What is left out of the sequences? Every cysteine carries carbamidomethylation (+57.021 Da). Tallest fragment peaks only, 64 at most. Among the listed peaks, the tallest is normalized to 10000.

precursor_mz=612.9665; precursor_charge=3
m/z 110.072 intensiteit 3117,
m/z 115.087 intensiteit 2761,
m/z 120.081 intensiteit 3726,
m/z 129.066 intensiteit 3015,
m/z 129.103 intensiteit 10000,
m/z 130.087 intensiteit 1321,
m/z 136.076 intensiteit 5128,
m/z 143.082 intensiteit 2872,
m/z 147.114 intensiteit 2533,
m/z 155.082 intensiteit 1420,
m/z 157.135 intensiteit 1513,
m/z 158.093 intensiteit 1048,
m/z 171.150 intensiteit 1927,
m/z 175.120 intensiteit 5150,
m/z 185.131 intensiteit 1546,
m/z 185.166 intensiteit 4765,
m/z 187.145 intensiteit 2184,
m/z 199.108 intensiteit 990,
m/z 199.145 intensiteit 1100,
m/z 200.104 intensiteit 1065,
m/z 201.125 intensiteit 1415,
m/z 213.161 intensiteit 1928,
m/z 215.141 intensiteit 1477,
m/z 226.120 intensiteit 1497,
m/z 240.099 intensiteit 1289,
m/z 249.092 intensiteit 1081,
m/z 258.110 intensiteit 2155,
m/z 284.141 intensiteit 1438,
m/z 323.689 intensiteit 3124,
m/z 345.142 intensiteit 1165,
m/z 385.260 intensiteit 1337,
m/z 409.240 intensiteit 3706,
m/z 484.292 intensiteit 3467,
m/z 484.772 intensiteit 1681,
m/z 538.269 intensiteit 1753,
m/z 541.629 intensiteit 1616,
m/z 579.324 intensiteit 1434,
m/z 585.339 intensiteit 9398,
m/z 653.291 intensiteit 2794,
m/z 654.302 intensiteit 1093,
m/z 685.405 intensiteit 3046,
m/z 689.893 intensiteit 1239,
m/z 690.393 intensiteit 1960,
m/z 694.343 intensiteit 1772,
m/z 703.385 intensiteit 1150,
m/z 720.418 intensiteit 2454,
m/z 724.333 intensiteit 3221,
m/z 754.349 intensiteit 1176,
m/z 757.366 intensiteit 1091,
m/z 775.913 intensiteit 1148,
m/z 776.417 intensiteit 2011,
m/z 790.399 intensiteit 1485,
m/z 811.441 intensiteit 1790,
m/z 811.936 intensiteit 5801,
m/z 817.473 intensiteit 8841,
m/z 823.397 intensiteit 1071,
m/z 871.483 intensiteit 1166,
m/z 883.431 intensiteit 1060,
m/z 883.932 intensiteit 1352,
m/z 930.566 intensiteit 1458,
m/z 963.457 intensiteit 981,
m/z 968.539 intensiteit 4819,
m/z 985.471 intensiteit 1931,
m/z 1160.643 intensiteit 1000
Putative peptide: AGEVERDLDKADSM[Dioxidation]IR (prob. 85%)
Modified residues: dioxidation on M14
Formula: C73H125N23O30S
Calculated mass: 1835.8683 Da
Matched intensity: 19%
Cleavages seen: 10 of 15
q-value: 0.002
Source protein: Plectin (PLEC, Q15149)
Location: 572-587
Taxon: Homo sapiens
Residues the ladder does not order: V4-D7, L8-D9, M14-I15
Fragment annotation:
m/z 175.12: y1+
m/z 724.33: y6+
m/z 129.07: b2+
m/z 653.29: y5+
m/z 258.11: b3+
m/z 985.47: b9+
m/z 538.27: y4+
m/z 226.12: y3++
m/z 790.40: y13++
m/z 883.93: y15++ iso1
m/z 240.10: b3-H2O+
m/z 757.37: b7+
m/z 883.43: y15++
m/z 158.09: y1-NH3+

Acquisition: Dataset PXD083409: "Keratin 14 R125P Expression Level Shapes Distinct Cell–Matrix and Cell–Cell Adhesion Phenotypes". The origin of the sample is Homo sapiens. Cells grown 72 h, crosslinked with DTBP, lysed in RIPA, cell bodies washed off, adhesion complexes scraped, acetone-precipitated, in-gel trypsin digested; nanoLC-MS/MS (UltiMate 3000, Q Exactive HF, 60 min gradient), Mascot/Scaffold spectral counting. Sample details: material: integrin adhesion complexes from keratinocytes; time: 72 h culture; extract: DTBP-crosslinked integrin adhesion complex isolation, in-gel trypsin digestion. Peptides were produced with trypsin as the protease. Spectrometer: Q Exactive HF.